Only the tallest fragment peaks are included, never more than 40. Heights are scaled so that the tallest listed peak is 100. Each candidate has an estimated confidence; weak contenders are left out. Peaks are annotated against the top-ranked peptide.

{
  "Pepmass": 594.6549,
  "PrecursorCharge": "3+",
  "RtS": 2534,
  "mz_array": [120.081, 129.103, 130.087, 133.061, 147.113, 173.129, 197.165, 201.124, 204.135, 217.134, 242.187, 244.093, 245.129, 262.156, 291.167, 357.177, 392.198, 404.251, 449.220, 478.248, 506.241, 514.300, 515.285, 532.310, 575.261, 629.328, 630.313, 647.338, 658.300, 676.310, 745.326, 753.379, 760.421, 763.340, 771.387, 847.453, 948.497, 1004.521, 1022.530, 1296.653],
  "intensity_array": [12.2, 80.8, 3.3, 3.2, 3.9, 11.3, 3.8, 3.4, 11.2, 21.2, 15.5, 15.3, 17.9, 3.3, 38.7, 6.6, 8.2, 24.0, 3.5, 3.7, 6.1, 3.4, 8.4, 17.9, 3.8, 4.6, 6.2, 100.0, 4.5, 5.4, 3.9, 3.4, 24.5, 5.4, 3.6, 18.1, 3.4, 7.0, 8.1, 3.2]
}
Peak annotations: Imm-F 120.081 | y1-H2O 129.103 | y1-NH3 130.087 | y1 147.113 | internal-SI-CO 173.129 | internal-SI 201.124 | y2 204.135 | internal-PF-CO 217.134 | b2 242.187 | internal-N[+0.9840]Q 244.093 | internal-PF 245.129 | y3 291.167 | internal-IN[+0.9840]Q 357.177 | internal-PFF 392.198 | y4 404.251 | internal-PFFG 449.220 | internal-PFFGG 506.241 | y5-H2O 514.300 | y5-NH3 515.285 | y5 532.310 | y6-H2O 629.328 | y6-NH3 630.313 | y6 647.338 | y7 760.421 | y8 847.453 | y9 948.497 | b10-H2O 1004.521 | b10 1022.530 | y13 1296.653
Call: LKPFFGGSTSIN[+0.9840]QISGK [very strong, 98%]
Modified residues: deamidation on N12
Calculated monoisotopic mass: 1780.9360 Da
Precursor error: +3.9 ppm
Explained intensity: 92%
Source protein: Oxysterol-binding protein-related protein 5 (OSBPL5, Q9H0X9)
Species: Homo sapiens
Neutral mass: 1780.943 Da

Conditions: The analysed material came from Homo sapiens. The protease here was trypsin. These are HCD spectra.